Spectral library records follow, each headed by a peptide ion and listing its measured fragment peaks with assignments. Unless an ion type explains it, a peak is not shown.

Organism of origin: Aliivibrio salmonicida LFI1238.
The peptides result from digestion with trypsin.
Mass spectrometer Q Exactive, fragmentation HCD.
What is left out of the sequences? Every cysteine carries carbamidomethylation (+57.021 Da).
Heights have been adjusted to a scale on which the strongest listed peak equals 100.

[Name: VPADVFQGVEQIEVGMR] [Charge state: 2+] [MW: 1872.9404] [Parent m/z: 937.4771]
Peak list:
141.102; 8% internal PA-CO
169.097; 15% internal PA
169.133; 20% a2
175.119; 15% y1
197.128; 25% b2
268.165; 9% b3
276.134; 8% internal FQ
284.124; 99% internal PAD
355.197; 35% a4
363.180; 25% y3
383.192; 100% b4
454.266; 35% a5
462.249; 24% y4
482.260; 24% b5
530.261; 19% internal PADVF
591.292; 17% y5
601.335; 8% a6
629.330; 7% b6
658.319; 10% internal PADVFQ
704.375; 11% y6
757.387; 7% b7
814.413; 7% b8
832.434; 17% y7
887.944; 8% y16++
961.476; 36% y8
1060.546; 14% y9
1117.566; 87% y10
1227.615; 8% y11-H2O
1228.602; 24% y11-NH3
1245.625; 34% y11
1392.694; 64% y12
1491.762; 12% y13
1606.788; 10% y14
1677.826; 12% y15
Confidence: very strong

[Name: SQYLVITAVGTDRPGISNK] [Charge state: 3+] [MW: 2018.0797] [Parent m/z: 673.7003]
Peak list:
147.113; 10% y1
173.092; 9% internal TA
185.165; 17% internal LV-CO
187.144; 6% internal IT-CO
197.128; 10% internal IT-H2O
198.087; 6% b2-H2O
199.071; 12% b2-NH3
213.160; 17% internal LV
215.139; 8% internal IT
216.098; 100% b2
249.160; 23% internal YL-CO
268.165; 13% internal PGI
277.154; 33% internal YL
286.176; 7% internal ITA
348.188; 8% y3
362.134; 6% b3-NH3
376.223; 14% internal YLV
379.161; 32% b3
385.244; 7% internal VITA
492.245; 6% b4
607.829; 7% y12++
615.346; 7% y6
658.350; 21% y13++
714.893; 21% y14++
764.428; 15% y15++
771.449; 10% y7
902.502; 7% y17++
987.524; 8% y9
1027.519; 6% y10-NH3
1044.543; 46% y10
1143.611; 20% y11
1214.649; 16% y12
1315.698; 25% y13
1428.779; 8% y14
Confidence: very strong